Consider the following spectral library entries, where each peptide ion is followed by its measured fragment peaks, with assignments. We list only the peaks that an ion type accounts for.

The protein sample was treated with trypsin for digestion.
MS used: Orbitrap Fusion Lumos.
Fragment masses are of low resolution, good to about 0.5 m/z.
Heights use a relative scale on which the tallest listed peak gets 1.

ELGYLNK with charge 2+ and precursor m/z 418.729
peak 102.1 0.08 (a1)
peak 129.1 0.59 (y1-H2O)
peak 136.1 1.00 (imm Y)
peak 147.1 0.31 (y1)
peak 215.1 0.60 (a2)
peak 225.2 0.38 (b2-H2O)
peak 243.1 0.09 (b2)
peak 244.1 0.27 (y2-NH3)
peak 261.2 0.67 (y2)
peak 356.1 0.03 (y3-H2O)
peak 357.2 0.10 (y3-NH3)
peak 374.2 0.65 (y3)
peak 520.2 0.02 (y4-NH3)
peak 537.3 0.13 (y4)
peak 577.2 0.07 (y5-NH3)
peak 594.3 0.70 (y5)
peak 595.3 0.02 (y5 isotope)
peak 707.4 0.05 (y6)
Conf.: 0.99

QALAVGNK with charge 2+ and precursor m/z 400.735
peak 101.1 0.08 (a1)
peak 129.1 1.00 (y1-H2O)
peak 147.1 0.41 (y1)
peak 172.1 0.28 (a2)
peak 182.1 0.52 (b2-H2O)
peak 200.2 0.12 (b2)
peak 209.1 0.11 (y4++)
peak 243.2 0.06 (y2-H2O)
peak 244.2 0.14 (y2-NH3)
peak 261.1 0.30 (y2)
peak 295.2 0.33 (b3-H2O)
peak 296.2 0.55 (b3-NH3)
peak 318.2 0.91 (y3)
peak 391.7 0.27 (precursor-H2O++)
peak 417.2 0.55 (y4)
peak 418.1 0.06 (y4 isotope)
peak 465.4 0.18 (b5-H2O)
peak 471.2 0.05 (y5-NH3)
peak 488.2 0.73 (y5)
peak 522.2 0.14 (b6-H2O)
peak 601.3 0.28 (y6)
peak 636.2 0.06 (b7-H2O)
peak 637.4 0.08 (b7-NH3)
peak 672.4 0.07 (y7)
Conf.: 0.99

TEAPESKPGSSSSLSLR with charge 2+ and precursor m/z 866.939
peak 175.1 0.15 (y1)
peak 203.1 0.13 (a2)
peak 231.2 0.55 (b2)
peak 302.1 0.25 (b3)
peak 375.1 0.12 (y3)
peak 399.2 0.06 (b4)
peak 488.3 0.04 (y4)
peak 528.1 0.04 (b5)
peak 559.8 0.12 (y11++)
peak 575.2 0.03 (y5)
peak 597.2 0.03 (b6-H2O)
peak 662.4 0.09 (y6)
peak 707.5 0.08 (y14-H2O++)
peak 716.4 0.41 (y14++)
peak 725.4 0.03 (b7-H2O)
peak 749.4 0.15 (y7)
peak 751.9 0.31 (y15++)
peak 836.4 0.06 (y8)
peak 893.5 0.17 (y9)
peak 990.5 1.00 (y10)
peak 1118.7 0.03 (y11)
peak 1205.7 0.05 (y12)
Conf.: 0.99

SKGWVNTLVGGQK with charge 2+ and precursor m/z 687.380
peak 129.1 1.00 (y1-H2O)
peak 147.1 0.12 (y1)
peak 159.0 0.05 (imm W)
peak 198.2 0.11 (b2-H2O)
peak 216.2 0.35 (b2)
peak 255.2 0.07 (b3-H2O)
peak 258.1 0.13 (y2-NH3)
peak 273.1 0.07 (b3)
peak 314.3 0.08 (y3-H2O)
peak 372.3 0.07 (y4-NH3)
peak 389.2 0.42 (y4)
peak 431.3 0.16 (a4)
peak 459.1 0.06 (b4)
peak 471.2 0.14 (y5-NH3)
peak 488.3 0.19 (y5)
peak 530.3 0.10 (a5)
peak 541.3 0.08 (b5-NH3)
peak 558.3 0.13 (b5)
peak 601.4 0.10 (y6)
peak 644.0 0.07 (y12++)
peak 799.5 0.07 (y8-NH3)
peak 816.4 0.39 (y8)
peak 915.5 0.26 (y9)
Conf.: 0.99